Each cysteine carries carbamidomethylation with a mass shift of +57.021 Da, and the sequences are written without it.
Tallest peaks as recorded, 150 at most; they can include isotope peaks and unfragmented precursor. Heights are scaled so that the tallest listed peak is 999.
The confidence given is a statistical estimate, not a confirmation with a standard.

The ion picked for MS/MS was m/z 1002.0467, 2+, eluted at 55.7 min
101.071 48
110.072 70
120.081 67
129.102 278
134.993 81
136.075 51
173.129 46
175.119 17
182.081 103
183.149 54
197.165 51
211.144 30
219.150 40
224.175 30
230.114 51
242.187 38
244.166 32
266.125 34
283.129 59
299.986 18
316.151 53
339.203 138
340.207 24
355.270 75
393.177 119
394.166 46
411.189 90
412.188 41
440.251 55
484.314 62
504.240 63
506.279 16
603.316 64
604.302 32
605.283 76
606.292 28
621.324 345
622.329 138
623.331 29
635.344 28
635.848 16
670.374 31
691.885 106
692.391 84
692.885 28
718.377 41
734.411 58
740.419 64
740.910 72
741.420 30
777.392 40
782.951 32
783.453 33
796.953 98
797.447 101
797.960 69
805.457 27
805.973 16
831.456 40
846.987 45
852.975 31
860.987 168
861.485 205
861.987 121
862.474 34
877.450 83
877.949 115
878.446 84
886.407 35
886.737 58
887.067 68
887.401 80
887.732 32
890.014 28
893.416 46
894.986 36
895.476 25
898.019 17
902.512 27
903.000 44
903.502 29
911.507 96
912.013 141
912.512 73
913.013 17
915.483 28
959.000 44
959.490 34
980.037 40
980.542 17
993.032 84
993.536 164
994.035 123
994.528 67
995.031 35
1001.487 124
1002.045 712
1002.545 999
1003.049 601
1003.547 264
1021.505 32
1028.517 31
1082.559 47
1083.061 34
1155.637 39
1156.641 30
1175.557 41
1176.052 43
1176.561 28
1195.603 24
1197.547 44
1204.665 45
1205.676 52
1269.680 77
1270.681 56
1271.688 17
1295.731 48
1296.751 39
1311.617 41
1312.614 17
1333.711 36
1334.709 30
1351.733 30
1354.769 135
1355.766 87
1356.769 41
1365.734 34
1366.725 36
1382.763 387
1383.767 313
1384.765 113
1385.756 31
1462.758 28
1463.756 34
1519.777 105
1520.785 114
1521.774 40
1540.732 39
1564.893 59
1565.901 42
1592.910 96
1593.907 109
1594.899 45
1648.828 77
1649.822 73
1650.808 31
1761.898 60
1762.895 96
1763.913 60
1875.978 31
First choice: KLLEGEESRINLPIQTY
Posterior probability: 99%
Alternatives: none
Modifications: none | Formula: C89H147N23O29 | Matched intensity: 72% | Bond coverage: 13 of 16 | Source protein: Desmin (DES, P17661) | Species: Homo sapiens | Precursor neutral mass: 2002.079 Da | Residues the ladder does not order: K1-L2, S8-I10
Explained peaks: 101.071: Imm-Q | 136.075: Imm-Y | 182.081: y1 | 183.149: internal LP-CO | 211.144: internal LP | 224.175: b2-H2O | 230.114: internal QT | 242.187: b2 | 283.129: y2 | 339.203: internal PIQ | 340.207: internal PIQ isotope | 355.270: b3 | 393.177: y3-H2O | 411.189: y3 | 440.251: internal PIQT | 484.314: b4 | 603.316: y5-H2O | 604.302: y5-NH3 | 621.324: y5 | 622.329: y5 isotope | 623.331: y5 2nd isotope | 635.344: b11++ | 635.848: b11++ isotope | 670.374: b6 | 691.885: b12++ | 692.391: b12++ isotope | 734.411: y6 | 740.419: b13++ | 796.953: b14++ | 797.447: b14++ isotope | 860.987: b15++ | 861.485: b15++ isotope | 861.987: b15++ 2nd isotope | 903.000: b16-NH3++ | 903.502: b16-NH3++ isotope | 911.507: b16++ | 912.013: b16++ isotope | 912.512: b16++ 2nd isotope | 913.013: b16++ 3rd isotope | 993.032: prec-H2O++ | 993.536: prec-NH3++ | 994.035: prec-NH3++ isotope | 994.528: prec-NH3++ 2nd isotope | 995.031: prec-NH3++ 3rd isotope | 1002.045: prec++ | 1002.545: prec++ isotope | 1003.049: prec++ 2nd isotope | 1003.547: prec++ 3rd isotope | 1155.637: b10 | 1156.641: b10 isotope | 1204.665: y10 | 1205.676: y10 isotope | 1269.680: b11 | 1270.681: b11 isotope | 1271.688: b11 2nd isotope | 1333.711: y11 | 1334.709: y11 isotope | 1354.769: a12 | 1355.766: a12 isotope | 1356.769: a12 2nd isotope | 1365.734: b12-NH3 | 1382.763: b12 | 1383.767: b12 isotope | 1384.765: b12 2nd isotope | 1385.756: b12 3rd isotope | 1462.758: y12 | 1463.756: y12 isotope | 1519.777: y13 | 1520.785: y13 isotope | 1592.910: b14 | 1593.907: b14 isotope | 1594.899: b14 2nd isotope | 1648.828: y14 | 1649.822: y14 isotope | 1761.898: y15 | 1762.895: y15 isotope | 1763.913: y15 2nd isotope

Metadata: This sample is of Homo sapiens origin. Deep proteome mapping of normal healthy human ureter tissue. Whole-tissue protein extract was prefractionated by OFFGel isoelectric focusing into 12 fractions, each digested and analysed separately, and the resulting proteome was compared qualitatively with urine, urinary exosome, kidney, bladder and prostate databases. Tissue homogenised in OFFGel buffer (urea, thiourea, DTT); 2 mg protein OFFGel fractionated (pH 3-10, 12 fractions); acetone precipitation, reduction, alkylation, trypsin digestion, stage-tip cleanup; 120 min acetonitrile gradient on Q Exactive, DDA. Ion dissociation was performed by HCD.